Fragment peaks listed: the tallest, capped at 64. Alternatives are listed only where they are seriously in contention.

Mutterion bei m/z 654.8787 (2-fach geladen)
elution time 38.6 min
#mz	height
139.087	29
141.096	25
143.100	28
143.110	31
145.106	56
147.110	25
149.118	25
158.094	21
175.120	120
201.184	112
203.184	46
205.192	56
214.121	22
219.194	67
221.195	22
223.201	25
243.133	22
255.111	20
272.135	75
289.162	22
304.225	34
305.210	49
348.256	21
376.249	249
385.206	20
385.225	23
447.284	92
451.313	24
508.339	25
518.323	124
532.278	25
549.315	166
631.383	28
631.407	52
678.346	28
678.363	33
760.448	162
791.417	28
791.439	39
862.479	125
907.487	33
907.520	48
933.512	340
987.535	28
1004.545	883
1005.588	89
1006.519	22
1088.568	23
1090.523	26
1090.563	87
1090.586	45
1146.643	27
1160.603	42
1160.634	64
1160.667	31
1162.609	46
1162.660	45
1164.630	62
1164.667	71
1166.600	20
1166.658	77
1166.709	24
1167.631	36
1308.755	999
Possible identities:
1) (itraq8)-AAALEFLNR | 0.99
Modified residues: an iTRAQ 8-plex tag on the N-terminus
Calculated mass: 1307.7504 Da
Mass error: -5.8 ppm
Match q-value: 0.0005
Order not fixed by the main ion series: none
Explained peaks: 158.094 = y1-NH3; 175.120 = y1; 272.135 = y2-NH3; 289.162 = y2; 305.210 = cleaved tag; 348.256 = a1; 376.249 = b1; 385.206 = int. AALE; 385.225 = y3-NH3; 447.284 = b2; 518.323 = b3; 549.315 = y4; 631.407 = b4; 678.363 = y5; 760.448 = b5; 791.439 = y6; 862.479 = y7; 907.520 = b6; 933.512 = y8; 1308.755 = p

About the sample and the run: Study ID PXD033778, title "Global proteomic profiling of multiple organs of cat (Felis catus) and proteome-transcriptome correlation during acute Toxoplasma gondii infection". The specimen is from Felis catus. The protein sample was treated with trypsin for digestion. The data come from TripleTOF 5600.